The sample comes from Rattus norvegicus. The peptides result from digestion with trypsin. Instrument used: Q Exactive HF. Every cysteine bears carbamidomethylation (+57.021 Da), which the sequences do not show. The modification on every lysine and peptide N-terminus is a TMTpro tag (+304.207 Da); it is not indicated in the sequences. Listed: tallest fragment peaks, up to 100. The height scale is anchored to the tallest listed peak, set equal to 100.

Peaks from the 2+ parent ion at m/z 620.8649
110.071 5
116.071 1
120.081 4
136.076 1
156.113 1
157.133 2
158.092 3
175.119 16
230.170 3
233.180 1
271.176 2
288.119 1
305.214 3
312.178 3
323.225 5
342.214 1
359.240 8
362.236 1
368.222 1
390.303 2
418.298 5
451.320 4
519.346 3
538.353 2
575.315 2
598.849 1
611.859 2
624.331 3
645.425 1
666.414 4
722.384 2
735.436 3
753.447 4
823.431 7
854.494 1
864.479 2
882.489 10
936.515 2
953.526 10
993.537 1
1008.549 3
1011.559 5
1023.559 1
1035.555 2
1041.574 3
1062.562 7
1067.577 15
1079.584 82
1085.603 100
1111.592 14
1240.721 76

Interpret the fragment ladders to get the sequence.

The precursor sits at m/z 620.8649 with charge 2+, so the neutral mass is 1239.715 Da.

From the C-terminus, the y series, with water plus one proton (19.018) as its origin:
y1 175.119: +156.101 = R
y3 359.240: +184.121 = maybe A + L/I; order not shown
y5 575.315: +216.075 = maybe D + T, or E + S; order not shown
y6 722.384: +147.069 = F
y7 823.431: +101.047 = T
The last y ion falls 417.29 short of MH+, which corresponds to L/I with the terminal +304.21

b ladder as read from the N-terminus, with a proton (1.007) as the base:
b1 418.298: +417.291 = L/I with the terminal +304.21
b2 519.346: +101.048 = T
b3 666.414: +147.068 = F
b4 753.447: +87.033 = S
b5 882.489: +129.042 = E
b6 953.526: +71.037 = A
MH+ minus water minus the last b ion: 269.19 = maybe L/I + R; order not shown

Given the precursor mass, the b ion at 953.526 and the y ion at 175.119 break bonds that are 113.08 apart: L/I

Match = LTFSEAIR, mass (calc.) = 1239.715 Da. Telling L from I takes more than these masses.

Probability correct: 99%
Explained peaks:
120.081 → Imm-F
158.092 → y1-NH3
175.119 → y1
271.176 → y2-NH3
288.119 → internal SEA
305.214 → tag ion
342.214 → y3-NH3
359.240 → y3
390.303 → a1
418.298 → b1
519.346 → b2
575.315 → y5
611.859 → precursor-H2O^2+
666.414 → b3
722.384 → y6
735.436 → b4-H2O
753.447 → b4
823.431 → y7
854.494 → a5
864.479 → b5-H2O
882.489 → b5
953.526 → b6
1240.721 → precursor